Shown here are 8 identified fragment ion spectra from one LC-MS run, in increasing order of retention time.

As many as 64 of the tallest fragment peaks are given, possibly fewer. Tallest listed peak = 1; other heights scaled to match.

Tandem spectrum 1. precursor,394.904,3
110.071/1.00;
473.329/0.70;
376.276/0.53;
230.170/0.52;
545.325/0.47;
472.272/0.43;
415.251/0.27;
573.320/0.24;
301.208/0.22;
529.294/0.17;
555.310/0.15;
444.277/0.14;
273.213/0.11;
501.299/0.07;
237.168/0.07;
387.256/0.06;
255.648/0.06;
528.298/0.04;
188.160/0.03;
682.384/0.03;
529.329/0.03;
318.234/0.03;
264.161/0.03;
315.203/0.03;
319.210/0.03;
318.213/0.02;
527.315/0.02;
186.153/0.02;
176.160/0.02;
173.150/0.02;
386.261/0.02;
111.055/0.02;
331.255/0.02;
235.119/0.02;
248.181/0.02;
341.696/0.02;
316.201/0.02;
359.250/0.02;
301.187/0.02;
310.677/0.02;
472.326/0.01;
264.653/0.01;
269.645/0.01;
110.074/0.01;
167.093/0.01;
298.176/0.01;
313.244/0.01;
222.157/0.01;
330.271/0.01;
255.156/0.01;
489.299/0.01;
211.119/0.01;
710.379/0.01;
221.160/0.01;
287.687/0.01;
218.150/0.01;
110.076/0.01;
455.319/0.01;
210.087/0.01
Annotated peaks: 376.276 (y1); 473.329 (y2); 237.168 (y2++); 301.208 (b1); 415.251 (b2); 472.272 (b3); 573.320 (b4); 710.379 (b5); 359.250 (y1-NH3); 455.319 (y2-H2O); 555.310 (b4-H2O); 273.213 (a1); 387.256 (a2); 444.277 (a3); 545.325 (a4); 682.384 (a5); 235.119 (internal-HP); 110.071 (imm. H); 230.170 (tag ion)
Peptide matches:
#1 (tmt)-ANGTHPK(tmt) (firm)

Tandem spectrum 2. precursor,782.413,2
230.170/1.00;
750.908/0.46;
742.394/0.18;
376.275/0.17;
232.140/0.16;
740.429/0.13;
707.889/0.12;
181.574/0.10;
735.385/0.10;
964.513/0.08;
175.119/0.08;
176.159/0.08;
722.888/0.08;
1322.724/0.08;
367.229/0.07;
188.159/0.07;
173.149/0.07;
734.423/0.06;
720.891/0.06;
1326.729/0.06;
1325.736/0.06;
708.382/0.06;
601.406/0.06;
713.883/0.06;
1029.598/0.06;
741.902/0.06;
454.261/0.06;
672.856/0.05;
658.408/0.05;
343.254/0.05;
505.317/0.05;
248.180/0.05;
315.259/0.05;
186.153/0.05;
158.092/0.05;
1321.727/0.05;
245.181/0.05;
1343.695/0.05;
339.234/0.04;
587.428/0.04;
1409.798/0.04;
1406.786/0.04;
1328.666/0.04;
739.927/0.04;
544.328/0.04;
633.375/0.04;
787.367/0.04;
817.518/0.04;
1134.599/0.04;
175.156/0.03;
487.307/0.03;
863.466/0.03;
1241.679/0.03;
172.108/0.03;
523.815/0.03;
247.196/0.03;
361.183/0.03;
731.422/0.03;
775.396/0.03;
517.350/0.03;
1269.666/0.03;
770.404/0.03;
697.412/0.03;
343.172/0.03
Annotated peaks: 376.275 (y1); 367.229 (b1); 454.261 (b2); 731.422 (y5-CH4SO); 339.234 (a1); 230.170 (tag ion)
Peptide matches:
#1 (tmt)-HSVSEM(ox)ASNK(tmt) (good)

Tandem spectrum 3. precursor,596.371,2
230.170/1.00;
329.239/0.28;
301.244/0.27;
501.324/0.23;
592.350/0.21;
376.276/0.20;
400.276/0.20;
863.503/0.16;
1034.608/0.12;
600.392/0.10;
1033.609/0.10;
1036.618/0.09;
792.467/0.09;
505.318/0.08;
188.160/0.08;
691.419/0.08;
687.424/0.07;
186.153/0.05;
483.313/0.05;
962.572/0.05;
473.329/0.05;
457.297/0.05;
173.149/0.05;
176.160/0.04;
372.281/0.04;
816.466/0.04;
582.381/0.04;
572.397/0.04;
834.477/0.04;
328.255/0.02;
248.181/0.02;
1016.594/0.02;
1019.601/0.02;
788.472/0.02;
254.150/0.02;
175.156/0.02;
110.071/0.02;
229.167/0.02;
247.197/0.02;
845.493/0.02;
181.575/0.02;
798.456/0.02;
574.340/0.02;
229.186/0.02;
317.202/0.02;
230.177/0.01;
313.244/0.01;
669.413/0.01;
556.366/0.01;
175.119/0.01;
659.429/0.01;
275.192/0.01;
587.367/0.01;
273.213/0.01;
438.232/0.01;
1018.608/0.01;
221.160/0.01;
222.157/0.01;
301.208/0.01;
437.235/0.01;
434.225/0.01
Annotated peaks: 376.276 (y1); 505.318 (y2); 592.350 (y3); 691.419 (y4); 792.467 (y5); 863.503 (y6); 329.239 (b1); 400.276 (b2); 501.324 (b3); 600.392 (b4); 687.424 (b5); 816.466 (b6); 574.340 (y3-H2O); 845.493 (y6-H2O); 483.313 (b3-H2O); 582.381 (b4-H2O); 669.413 (b5-H2O); 798.456 (b6-H2O); 301.244 (a1); 372.281 (a2); 473.329 (a3); 572.397 (a4); 659.429 (a5); 788.472 (a6); 587.367 (parent-H2O++); 230.170 (tag ion)
Peptide matches:
#1 (tmt)-VATVSEK(tmt) (firm)

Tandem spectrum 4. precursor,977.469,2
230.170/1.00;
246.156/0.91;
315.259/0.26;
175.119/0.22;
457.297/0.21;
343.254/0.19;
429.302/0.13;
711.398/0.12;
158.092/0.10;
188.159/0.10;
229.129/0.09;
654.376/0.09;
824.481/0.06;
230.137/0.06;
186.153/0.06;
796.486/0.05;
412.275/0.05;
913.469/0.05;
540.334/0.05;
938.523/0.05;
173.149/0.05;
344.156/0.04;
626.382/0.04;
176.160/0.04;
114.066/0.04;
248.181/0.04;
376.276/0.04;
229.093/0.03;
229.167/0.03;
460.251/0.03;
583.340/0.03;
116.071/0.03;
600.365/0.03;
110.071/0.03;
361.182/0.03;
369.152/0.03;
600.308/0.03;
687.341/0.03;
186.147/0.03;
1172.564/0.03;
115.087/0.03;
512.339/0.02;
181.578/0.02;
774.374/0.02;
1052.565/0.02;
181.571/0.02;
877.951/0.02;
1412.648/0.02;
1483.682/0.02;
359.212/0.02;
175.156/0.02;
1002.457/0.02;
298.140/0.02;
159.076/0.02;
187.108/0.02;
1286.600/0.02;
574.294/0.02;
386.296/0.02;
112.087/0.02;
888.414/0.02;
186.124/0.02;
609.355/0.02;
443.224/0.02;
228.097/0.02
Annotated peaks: 175.119 (y1); 246.156 (y2); 361.182 (y3); 460.251 (y4); 343.254 (b1); 457.297 (b2); 158.092 (y1-NH3); 229.129 (y2-NH3); 344.156 (y3-NH3); 443.224 (y4-NH3); 600.308 (y6-CH4SO); 687.341 (y7-CH4SO); 774.374 (y8-CH4SO); 888.414 (y9-CH4SO); 1002.457 (y10-CH4SO); 1172.564 (y12-CH4SO); 1286.600 (y13-CH4SO); 540.334 (b3-CH4SO); 654.376 (b4-CH4SO); 711.398 (b5-CH4SO); 824.481 (b6-CH4SO); 938.523 (b7-CH4SO); 1052.565 (b8-CH4SO); 315.259 (a1); 429.302 (a2); 229.093 (internal-NN); 112.087 (imm. R-NH3); 230.170 (tag ion)
Peptide matches:
#1 (tmt)-INM(ox)NGINNSSGM(ox)VDAR (good)

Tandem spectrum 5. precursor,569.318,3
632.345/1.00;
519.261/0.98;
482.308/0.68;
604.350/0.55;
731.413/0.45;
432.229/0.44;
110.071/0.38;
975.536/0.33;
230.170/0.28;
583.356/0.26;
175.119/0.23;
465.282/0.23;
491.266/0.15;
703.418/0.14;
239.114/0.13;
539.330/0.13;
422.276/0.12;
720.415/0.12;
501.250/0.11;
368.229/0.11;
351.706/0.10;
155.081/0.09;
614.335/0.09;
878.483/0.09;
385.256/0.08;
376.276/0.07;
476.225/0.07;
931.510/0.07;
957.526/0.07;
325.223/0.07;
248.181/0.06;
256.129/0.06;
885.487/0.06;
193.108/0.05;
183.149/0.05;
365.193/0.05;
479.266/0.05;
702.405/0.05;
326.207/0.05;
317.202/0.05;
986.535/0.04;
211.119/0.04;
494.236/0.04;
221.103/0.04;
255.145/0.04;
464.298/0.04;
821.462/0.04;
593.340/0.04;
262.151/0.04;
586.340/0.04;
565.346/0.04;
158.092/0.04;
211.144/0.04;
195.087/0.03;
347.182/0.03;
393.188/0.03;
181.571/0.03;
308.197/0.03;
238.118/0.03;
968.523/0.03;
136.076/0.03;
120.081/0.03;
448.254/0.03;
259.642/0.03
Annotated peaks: 175.119 (y1); 385.256 (y3); 482.308 (y4); 583.356 (y5); 720.415 (y6); 821.462 (y7); 878.483 (y8); 975.536 (y9); 317.202 (b1); 432.229 (b2); 519.261 (b3); 632.345 (b4); 731.413 (b5); 885.487 (b7); 986.535 (b8); 158.092 (y1-NH3); 368.229 (y3-NH3); 464.298 (y4-H2O); 465.282 (y4-NH3); 565.346 (y5-H2O); 702.405 (y6-H2O); 351.706 (y6-H2O++); 957.526 (y9-H2O); 479.266 (y9-H2O++); 501.250 (b3-H2O); 614.335 (b4-H2O); 968.523 (b8-H2O); 491.266 (a3); 604.350 (a4); 703.418 (a5); 155.081 (internal-PG); 183.149 (internal-PI-CO); 211.119 (internal-TH-CO); 211.144 (internal-PI); 221.103 (internal-TH-H2O); 238.118 (internal-PGT-H2O); 239.114 (internal-TH); 256.129 (internal-PGT); 308.197 (internal-PPI); 393.188 (internal-PGTH); 494.236 (internal-PGTHT); 110.071 (imm. H); 230.170 (tag ion)
Peptide matches:
#1 (tmt)-SDSLVPGTHTPPIR (firm)

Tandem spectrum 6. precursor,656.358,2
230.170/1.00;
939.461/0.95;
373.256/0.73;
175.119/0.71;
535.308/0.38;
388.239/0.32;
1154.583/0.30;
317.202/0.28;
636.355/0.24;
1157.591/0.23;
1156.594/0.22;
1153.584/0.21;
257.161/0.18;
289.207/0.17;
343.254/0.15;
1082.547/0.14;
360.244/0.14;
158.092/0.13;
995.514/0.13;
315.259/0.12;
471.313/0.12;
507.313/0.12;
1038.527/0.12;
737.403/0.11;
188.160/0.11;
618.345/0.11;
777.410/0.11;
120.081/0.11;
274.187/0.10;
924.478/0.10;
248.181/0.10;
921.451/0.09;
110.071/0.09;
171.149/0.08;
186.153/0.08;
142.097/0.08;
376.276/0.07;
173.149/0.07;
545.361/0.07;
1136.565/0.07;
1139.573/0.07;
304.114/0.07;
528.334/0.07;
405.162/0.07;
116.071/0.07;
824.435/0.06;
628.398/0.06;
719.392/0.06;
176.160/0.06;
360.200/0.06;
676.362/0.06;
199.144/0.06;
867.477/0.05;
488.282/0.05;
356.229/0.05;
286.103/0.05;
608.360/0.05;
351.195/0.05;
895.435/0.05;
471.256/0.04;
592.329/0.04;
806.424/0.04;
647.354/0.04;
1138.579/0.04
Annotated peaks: 175.119 (y1); 274.187 (y2); 373.256 (y3); 488.282 (y4); 676.362 (y6); 777.410 (y7); 924.478 (y8); 995.514 (y9); 317.202 (b1); 388.239 (b2); 535.308 (b3); 636.355 (b4); 737.403 (b5); 824.435 (b6); 939.461 (b7); 1038.527 (b8); 158.092 (y1-NH3); 257.161 (y2-NH3); 356.229 (y3-NH3); 471.256 (y4-NH3); 618.345 (b4-H2O); 719.392 (b5-H2O); 806.424 (b6-H2O); 921.451 (b7-H2O); 289.207 (a1); 360.244 (a2); 507.313 (a3); 608.360 (a4); 647.354 (parent-H2O++); 171.149 (internal-VV-CO); 199.144 (internal-VV); 286.103 (internal-TSD-H2O); 304.114 (internal-TSD); 405.162 (internal-TTSD); 120.081 (imm. F); 230.170 (tag ion)
Peptide matches:
#1 (tmt)-SAFTTSDVVR (firm)

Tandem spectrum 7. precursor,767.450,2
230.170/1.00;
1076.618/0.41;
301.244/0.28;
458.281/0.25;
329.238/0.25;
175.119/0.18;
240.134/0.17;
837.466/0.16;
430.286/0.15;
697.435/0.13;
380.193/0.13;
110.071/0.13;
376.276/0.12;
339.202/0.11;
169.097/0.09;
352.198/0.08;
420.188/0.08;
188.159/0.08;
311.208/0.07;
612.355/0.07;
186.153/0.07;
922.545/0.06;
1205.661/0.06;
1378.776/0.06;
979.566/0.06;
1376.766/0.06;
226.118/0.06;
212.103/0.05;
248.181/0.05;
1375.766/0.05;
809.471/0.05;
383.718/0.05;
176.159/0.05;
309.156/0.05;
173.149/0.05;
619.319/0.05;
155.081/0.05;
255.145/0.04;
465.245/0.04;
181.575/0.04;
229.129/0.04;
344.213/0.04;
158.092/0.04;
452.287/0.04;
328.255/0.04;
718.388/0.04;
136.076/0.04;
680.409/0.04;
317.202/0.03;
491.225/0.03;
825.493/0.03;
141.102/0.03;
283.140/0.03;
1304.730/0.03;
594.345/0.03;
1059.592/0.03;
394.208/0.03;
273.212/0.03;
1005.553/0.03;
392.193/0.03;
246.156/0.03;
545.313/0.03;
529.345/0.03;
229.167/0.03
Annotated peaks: 175.119 (y1); 246.156 (y2); 529.345 (y5); 697.435 (y7); 825.493 (y9); 922.545 (y10); 979.566 (y11); 1076.618 (y12); 1205.661 (y13); 329.238 (b1); 458.281 (b2); 612.355 (b4); 837.466 (b7); 1005.553 (b9); 158.092 (y1-NH3); 229.129 (y2-NH3); 680.409 (y7-NH3); 1059.592 (y12-NH3); 594.345 (b4-H2O); 301.244 (a1); 430.286 (a2); 809.471 (a7); 141.102 (internal-AP-CO); 155.081 (internal-PG); 169.097 (internal-AP); 212.103 (internal-GPG); 226.118 (internal-PGA); 240.134 (internal-APA); 283.140 (internal-GPGA); 309.156 (internal-PGPG); 339.202 (internal-PAAV); 380.193 (internal-PGPGA); 394.208 (internal-PGAPA); 452.287 (internal-PAAVL); 465.245 (internal-PGAPAA); 230.170 (tag ion)
Peptide matches:
#1 (tmt)-VEPGPGAPAAVLAR (firm)

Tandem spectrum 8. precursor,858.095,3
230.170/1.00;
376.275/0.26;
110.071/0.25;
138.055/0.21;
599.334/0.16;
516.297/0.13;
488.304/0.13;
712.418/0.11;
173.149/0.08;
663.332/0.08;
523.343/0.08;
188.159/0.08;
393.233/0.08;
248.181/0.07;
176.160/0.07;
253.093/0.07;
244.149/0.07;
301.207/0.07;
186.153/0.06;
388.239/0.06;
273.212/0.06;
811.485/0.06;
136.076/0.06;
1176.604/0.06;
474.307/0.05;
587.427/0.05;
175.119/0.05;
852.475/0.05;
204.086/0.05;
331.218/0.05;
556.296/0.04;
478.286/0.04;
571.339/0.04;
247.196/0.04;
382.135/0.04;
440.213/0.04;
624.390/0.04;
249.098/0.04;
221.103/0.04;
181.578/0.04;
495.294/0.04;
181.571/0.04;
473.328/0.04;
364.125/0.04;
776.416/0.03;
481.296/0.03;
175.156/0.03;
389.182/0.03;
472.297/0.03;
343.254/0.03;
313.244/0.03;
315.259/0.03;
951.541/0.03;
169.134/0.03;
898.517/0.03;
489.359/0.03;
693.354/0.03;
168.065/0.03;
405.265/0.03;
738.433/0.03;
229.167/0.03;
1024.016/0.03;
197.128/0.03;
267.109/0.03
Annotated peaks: 376.275 (y1); 523.343 (y2); 624.390 (y3); 738.433 (y4); 852.475 (y5); 951.541 (y6); 301.207 (b1); 388.239 (b2); 516.297 (b3); 663.332 (b4); 776.416 (b5); 599.334 (b4-CH4SO); 712.418 (b5-CH4SO); 811.485 (b6-CH4SO); 898.517 (b7-CH4SO); 1176.604 (b9-CH4SO); 273.212 (a1); 488.304 (a3); 364.125 (internal-DEH-H2O); 382.135 (internal-DEH); 389.182 (internal-QM(ox)I); 110.071 (imm. H); 136.076 (imm. Y); 230.170 (tag ion)
Peptide matches:
#1 (tmt)-ASQM(ox)IVSYDEHDVNNTFK(tmt) (firm)

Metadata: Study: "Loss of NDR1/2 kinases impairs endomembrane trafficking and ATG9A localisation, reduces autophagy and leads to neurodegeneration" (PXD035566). Sample source (organism): Mus musculus. Hippocampus lysis, trypsin digestion, TMT 10-plex labelling, pooling, C18 cleanup, sequential TiO2/Fe-NTA phosphoenrichment (flow-through for total proteome), high-pH reversed-phase fractionation; DDA on Orbitrap Eclipse with HCD MS2 or SPS MS3. Experimental condition: strain: C57BL/6J background; material: hippocampus; time: postnatal day 20; extract: total proteome (phospho-enrichment flow-through), high-pH reversed-phase fraction; tmt mix: 5 control and 5 Ndr1/2 double knockout hippocampi; fraction: high-pH fraction 4. The proteins underwent trypsin digestion. These are HCD spectra acquired on Orbitrap Eclipse.